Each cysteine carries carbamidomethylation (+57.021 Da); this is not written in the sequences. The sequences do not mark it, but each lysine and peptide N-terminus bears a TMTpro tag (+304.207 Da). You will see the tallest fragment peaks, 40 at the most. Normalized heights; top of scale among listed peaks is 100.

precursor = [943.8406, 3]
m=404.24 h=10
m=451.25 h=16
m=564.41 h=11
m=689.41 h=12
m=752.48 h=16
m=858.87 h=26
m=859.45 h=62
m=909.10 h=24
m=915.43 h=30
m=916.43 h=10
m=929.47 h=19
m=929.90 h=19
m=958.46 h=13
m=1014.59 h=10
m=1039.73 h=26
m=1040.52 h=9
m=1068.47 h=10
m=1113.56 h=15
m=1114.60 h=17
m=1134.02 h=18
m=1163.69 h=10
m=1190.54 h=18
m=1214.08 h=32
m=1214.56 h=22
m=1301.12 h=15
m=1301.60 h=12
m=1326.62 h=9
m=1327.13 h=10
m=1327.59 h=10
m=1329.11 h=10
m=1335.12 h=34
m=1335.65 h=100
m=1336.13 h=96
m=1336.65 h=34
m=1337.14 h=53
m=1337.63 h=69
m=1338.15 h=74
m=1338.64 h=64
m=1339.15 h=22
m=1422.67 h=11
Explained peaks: 451.25 (y1+ +K) | 564.41 (y2+ +I) | 752.48 (y4+ +GM) | 915.43 (y5+ +Y) | 1113.56 (y7+ +VV) | 1214.08 (y20++) | 404.24 (b1+ +V) | 689.41 (b4+ +TAL) | 858.87 (b14++) | 958.46 (b16++ +VV) | 1039.73 (b17++ +Y) | 1068.47 (b18++ +G) | 1134.02 (b19++ +M) | 1190.54 (b20++ +I) | 1114.60 (b8-NH3+) | 916.43 (y5+ 13C)
Putative IDs:
#1 VTALNQTVNYGGGDVVYGMIK + a sodium ion in place of a proton (+21.982 Da) (site open) | low

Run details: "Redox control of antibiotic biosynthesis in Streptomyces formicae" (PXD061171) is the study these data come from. organism=Streptomyces formicae. Sample conditions: material: whole-cell biomass; medium: SFM agar; time: 5 days growth. The proteins were cleaved with trypsin. Mass spectrometer: Orbitrap Eclipse. Fragmentation method: CID. Fragment masses are of low resolution, good to about 0.5 m/z.